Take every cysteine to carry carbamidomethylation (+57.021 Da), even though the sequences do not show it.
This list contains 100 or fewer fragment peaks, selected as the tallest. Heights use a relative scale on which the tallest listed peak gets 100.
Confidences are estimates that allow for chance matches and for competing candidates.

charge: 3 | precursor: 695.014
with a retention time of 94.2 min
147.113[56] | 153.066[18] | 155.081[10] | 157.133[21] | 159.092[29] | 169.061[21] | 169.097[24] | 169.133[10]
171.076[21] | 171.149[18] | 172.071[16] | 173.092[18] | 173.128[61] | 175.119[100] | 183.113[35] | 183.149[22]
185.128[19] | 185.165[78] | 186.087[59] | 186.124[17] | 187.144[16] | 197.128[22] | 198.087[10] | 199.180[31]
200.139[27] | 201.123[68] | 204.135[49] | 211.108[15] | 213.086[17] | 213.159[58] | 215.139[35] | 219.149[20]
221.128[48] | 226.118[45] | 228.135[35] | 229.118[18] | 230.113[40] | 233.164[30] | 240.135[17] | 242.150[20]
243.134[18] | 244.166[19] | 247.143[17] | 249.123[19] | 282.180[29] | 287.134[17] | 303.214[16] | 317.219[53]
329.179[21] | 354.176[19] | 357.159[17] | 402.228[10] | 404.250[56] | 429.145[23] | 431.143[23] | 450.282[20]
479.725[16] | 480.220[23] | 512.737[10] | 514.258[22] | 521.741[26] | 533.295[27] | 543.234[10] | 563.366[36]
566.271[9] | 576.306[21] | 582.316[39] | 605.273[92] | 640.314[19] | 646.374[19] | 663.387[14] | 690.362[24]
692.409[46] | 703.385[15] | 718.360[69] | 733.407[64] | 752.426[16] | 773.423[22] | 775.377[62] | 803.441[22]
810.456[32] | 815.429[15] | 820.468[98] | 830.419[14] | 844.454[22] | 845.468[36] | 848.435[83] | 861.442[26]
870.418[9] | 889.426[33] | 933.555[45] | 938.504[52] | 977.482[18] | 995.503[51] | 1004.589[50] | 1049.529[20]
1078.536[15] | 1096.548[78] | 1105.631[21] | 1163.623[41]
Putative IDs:
1) GQTQVLCTVTFDSLESGIK (prob. 0.98)
Molecular formula: C89H147N23O32S
Monoisotopic mass: 2082.0303 Da
Explained intensity: 22%
Protein match: Polyribonucleotide nucleotidyltransferase 1, mitochondrial (PNPT1, Q8TCS8)
Protein positions: 389-407
Taxon: Homo sapiens
Neutral mass: 2082.020 Da
Annotation:
- y1, 147.11
- y3, 317.22
- y4, 404.25
- y5, 533.30
- y6, 646.37
- y7, 733.41
- y8, 848.44
- y9, 995.50
- y10, 1096.55
- b2, 186.09
- b3, 287.13
- b5, 514.26
- y8-18, 830.42
- y9-18, 977.48
- y10-18, 1078.54
- b2-17, 169.06
- b8-18, 870.42
- TQV internal, 329.18

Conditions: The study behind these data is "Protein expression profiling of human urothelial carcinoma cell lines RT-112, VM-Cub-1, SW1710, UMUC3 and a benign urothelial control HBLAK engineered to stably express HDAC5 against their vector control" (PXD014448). Material from Homo sapiens was analysed. Cells lysed in urea/thiourea/CHAPS buffer, proteins stacked in acrylamide gel, in-gel trypsin digestion; label-free LC-MS on Ultimate 3000 RSLC with 2 h gradient and Q Exactive Plus, data-dependent top10; MaxQuant LFQ. Conditions of this sample: strain: UM-UC-3; material: cultured cells; genotype: empty vector control; health: urothelial carcinoma; medium: DMEM GlutaMAX with 10% fetal calf serum. Digested with trypsin. Fragmented by HCD.